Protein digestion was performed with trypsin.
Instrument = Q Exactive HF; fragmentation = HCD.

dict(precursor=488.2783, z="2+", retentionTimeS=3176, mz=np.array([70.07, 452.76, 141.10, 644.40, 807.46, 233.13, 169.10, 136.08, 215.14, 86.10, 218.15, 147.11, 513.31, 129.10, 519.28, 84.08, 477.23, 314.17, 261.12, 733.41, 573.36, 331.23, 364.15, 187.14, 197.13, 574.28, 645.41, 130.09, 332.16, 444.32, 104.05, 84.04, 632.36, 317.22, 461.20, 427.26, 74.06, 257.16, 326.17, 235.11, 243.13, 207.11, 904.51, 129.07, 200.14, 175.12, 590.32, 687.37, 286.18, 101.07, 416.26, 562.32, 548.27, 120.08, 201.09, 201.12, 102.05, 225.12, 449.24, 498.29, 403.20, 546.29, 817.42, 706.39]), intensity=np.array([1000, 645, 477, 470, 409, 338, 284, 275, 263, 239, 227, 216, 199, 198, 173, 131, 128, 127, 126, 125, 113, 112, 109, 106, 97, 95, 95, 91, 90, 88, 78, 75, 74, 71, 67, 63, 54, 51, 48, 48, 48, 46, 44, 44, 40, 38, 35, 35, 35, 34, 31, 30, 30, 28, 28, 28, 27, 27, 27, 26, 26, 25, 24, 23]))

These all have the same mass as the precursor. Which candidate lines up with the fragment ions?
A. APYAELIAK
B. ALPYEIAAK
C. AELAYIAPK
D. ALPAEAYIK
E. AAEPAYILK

Option A, APYAELIAK.

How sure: 0.99
Labelled peaks:
immonium P 70.07
immonium E-H2O 84.04
immonium K-NH3 84.08
immonium L/I 86.10
immonium E 102.05
y1-H2O 129.10
y1-NH3 130.09
immonium Y 136.08
a2 141.10
y1 147.11
b2 169.10
y2-H2O 200.14
internal-AE 201.09
y2-NH3 201.12
internal-YA-CO 207.11
internal-EL-CO 215.14
y2 218.15
internal-EL-H2O 225.12
internal-PY-CO 233.13
internal-YA 235.11
internal-EL 243.13
internal-PY 261.12
internal-AEL 314.17
y3 331.23
b3 332.16
internal-YAE 364.15
b4 403.20
internal-AELI 427.26
y4 444.32
y8++ 452.76
internal-PYAE 461.20
internal-YAEL 477.23
y5 573.36
internal-PYAEL 574.28
y6 644.40
internal-PYAELI 687.37
y7 807.46
y8 904.51